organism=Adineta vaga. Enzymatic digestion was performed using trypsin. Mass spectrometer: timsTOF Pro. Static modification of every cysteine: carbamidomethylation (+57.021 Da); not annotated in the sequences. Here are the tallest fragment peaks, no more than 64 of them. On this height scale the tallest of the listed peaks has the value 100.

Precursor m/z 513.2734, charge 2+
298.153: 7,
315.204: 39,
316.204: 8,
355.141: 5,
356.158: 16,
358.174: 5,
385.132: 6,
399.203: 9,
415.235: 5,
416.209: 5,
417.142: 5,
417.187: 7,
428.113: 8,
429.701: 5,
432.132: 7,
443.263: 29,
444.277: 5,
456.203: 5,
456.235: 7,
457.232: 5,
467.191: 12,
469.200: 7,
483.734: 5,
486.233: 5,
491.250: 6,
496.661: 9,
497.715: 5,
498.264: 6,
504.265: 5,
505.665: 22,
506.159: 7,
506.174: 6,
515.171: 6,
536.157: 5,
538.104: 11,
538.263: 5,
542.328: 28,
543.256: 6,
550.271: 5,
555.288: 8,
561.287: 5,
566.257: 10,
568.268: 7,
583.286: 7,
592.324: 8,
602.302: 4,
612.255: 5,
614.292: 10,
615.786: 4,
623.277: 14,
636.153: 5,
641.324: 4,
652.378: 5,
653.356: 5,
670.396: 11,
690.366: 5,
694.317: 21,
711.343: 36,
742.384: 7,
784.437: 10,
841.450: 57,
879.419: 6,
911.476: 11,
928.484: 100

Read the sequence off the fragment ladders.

Precursor m/z = 513.2734, charge = 2+, neutral mass = 1024.532 Da.

y series, read from the C-terminus, beginning at water plus a proton (19.018):
y? 315.204: +296.186 = a gap, not read here
y? 443.263: +128.059 = tentatively Q, or A + G, order unknown
y? 542.328: +99.065 = V
y? 670.396: +128.068 = Q
y? 784.437: +114.041 = N
y? 841.450: +57.013 = G
y? 928.484: +87.034 = S
The gap from the last y ion to the whole peptide (MH+) is 97.06, which corresponds to P

Start at 1.007 (a proton) and follow the b series from the N-terminus:
b? 356.158: +355.151 = a gap, not read here
b? 583.286: +227.128 = tentatively A + R, or L/I + N, or Q + V, order unknown
b? 711.343: +128.057 = tentatively Q, or A + G, order unknown
b? 879.419: +168.076 = tentatively A + P, order unknown
Going from the last b ion to the whole peptide (MH+ minus water): 128.11 = K

Result: PSGNQV[128.057][168.076]K, incomplete where a mass is shown.

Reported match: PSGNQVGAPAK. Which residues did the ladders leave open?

- GA: calculated 128.059, observed 128.057
- PA: calculated 168.090, observed 168.076
The peptide's calculated mass is 1024.530 Da.

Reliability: very high, 99%
Assigned peaks:
mz,ion
315.204,y3
356.158,b4
399.203,internal GNQV
443.263,y5
456.235,y10-NH3 2+
467.191,b5-NH3
504.265,precursor-H2O 2+
542.328,y6
555.288,a6
566.257,b6-NH3
583.286,b6
623.277,b7-NH3
653.356,y7-NH3
670.396,y7
694.317,b8-NH3
711.343,b8
784.437,y8
841.450,y9
879.419,b10
911.476,y10-NH3
928.484,y10